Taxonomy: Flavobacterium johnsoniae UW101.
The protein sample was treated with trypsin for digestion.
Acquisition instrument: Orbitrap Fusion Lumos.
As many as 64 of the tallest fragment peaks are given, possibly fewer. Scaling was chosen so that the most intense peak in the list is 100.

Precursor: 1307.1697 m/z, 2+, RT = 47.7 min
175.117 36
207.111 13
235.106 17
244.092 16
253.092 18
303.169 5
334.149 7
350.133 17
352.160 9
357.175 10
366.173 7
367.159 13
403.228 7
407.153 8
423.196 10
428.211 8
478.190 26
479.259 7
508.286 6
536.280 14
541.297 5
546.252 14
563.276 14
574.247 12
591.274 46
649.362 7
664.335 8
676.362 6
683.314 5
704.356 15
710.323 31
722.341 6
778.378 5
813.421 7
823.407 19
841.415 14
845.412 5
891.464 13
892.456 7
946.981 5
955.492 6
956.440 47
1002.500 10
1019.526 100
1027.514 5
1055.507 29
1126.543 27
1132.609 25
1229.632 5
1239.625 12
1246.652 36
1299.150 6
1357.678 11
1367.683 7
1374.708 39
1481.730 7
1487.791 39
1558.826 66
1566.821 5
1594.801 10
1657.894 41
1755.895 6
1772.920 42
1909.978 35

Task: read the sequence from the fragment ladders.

The neutral mass calculated from the precursor m/z 1307.1697 and charge 2+ is 2612.325 Da.

The y-ion series, read from the C-terminus, with a start of 19.018 (water plus a proton):
y1 175.117: +156.099 = R
y3 403.228: +228.111 = perhaps D + L/I, or E + V, or M + P (order unknown)
y5 710.323: +307.095 = perhaps C(+57.02) + F (order unknown)
y6 823.407: +113.084 = L/I
y8 1019.526: +196.119 = perhaps P + V (order unknown)
y9 1132.609: +113.083 = L/I
y10 1246.652: +114.043 = N
y11 1374.708: +128.056 = Q
y12 1487.791: +113.083 = L/I
y13 1558.826: +71.035 = A
y14 1657.894: +99.068 = V
y15 1772.920: +115.026 = D
y16 1909.978: +137.058 = H
From the end of the y ladder to the whole peptide (MH+): 703.35 = a gap, not read here

Stepping through the b ions from the N-terminus, beginning from a proton (1.007):
b2 235.106: +234.099 = perhaps A + Y, or F + S, or H + P (order unknown)
b3 350.133: +115.027 = D
b4 478.190: +128.057 = Q
b5 591.274: +113.084 = L/I
b6 704.356: +113.082 = L/I
b7 841.415: +137.059 = H
b8 956.440: +115.025 = D
b9 1055.507: +99.067 = V
b10 1126.543: +71.036 = A
b11 1239.625: +113.082 = L/I
b12 1367.683: +128.058 = Q
b13 1481.730: +114.047 = N
b14 1594.801: +113.071 = L/I

The steps fix [gap 234.099]DQLLHDVALQNL[gap 196.119]L[gap 307.095][gap 228.111]R, where a mass stands for residues that they leave open. Mass does not tell L from I, so L stands for either.

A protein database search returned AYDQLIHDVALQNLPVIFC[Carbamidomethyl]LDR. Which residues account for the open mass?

234.099 Da is AY, whose residues add up to 234.100.
196.119 Da is PV, whose residues add up to 196.121.
307.095 Da is FC[Carbamidomethyl], whose residues add up to 307.099.
228.111 Da is LD, whose residues add up to 228.111.
Total: 2612.342 Da calculated, 2612.325 Da from the precursor.

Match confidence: 99%
Interpreted peaks:
175.117	y1
403.228	y3
710.323	y5
823.407	y6
1019.526	y8
1132.609	y9
1246.652	y10
1374.708	y11
1487.791	y12
1558.826	y13
1657.894	y14
1772.920	y15
1909.978	y16
955.492	y16++
235.106	b2
350.133	b3
478.190	b4
591.274	b5
704.356	b6
841.415	b7
956.440	b8
1055.507	b9
1126.543	b10
1239.625	b11
1367.683	b12
1481.730	b13
1594.801	b14
1002.500	y8-NH3
1229.632	y10-NH3
1357.678	y11-NH3
1755.895	y15-NH3
946.981	y16-NH3++
574.247	b5-NH3
207.111	a2
563.276	a5
676.362	a6
813.421	a7
1027.514	a9
1566.821	a14
244.092	internal DQ
253.092	internal HD
352.160	internal HDV
357.175	internal DQL
366.173	internal IHD
407.153	internal YDQ
423.196	internal HDVA
479.259	internal LIHD